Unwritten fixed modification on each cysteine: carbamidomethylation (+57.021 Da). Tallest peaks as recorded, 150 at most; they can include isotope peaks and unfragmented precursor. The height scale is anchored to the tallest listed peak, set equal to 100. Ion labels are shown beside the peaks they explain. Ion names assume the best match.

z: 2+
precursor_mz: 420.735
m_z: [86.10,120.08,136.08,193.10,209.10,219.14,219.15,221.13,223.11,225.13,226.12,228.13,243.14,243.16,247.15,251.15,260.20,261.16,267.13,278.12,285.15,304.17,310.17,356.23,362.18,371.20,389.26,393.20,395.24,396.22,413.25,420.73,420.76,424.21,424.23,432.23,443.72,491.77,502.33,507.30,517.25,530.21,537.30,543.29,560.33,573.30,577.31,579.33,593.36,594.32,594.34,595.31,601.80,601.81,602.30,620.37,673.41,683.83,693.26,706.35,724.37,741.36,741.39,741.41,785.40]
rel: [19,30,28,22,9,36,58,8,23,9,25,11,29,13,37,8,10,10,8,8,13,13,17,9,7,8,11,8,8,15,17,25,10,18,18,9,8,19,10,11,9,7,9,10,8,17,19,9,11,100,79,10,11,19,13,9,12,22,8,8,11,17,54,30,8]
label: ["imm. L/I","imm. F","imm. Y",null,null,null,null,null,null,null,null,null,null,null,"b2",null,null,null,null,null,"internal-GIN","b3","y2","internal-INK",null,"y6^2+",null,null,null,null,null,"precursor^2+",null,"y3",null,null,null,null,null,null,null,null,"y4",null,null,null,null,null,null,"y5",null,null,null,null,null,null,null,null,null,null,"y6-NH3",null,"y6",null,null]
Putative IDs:
* VFGINKY	99%
Elemental formula: C41H61N9O10; Share of listed intensity explained: 34%; Source protein: ORM1-like protein 2 (ORMDL2, Q53FV1); Position in protein: 147-153; Precursor neutral mass: 839.455 Da

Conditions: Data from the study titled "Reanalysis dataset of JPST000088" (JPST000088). Sample origin: Homo sapiens. The proteins were cleaved with trypsin. Mass spectrometer: TripleTOF 5600.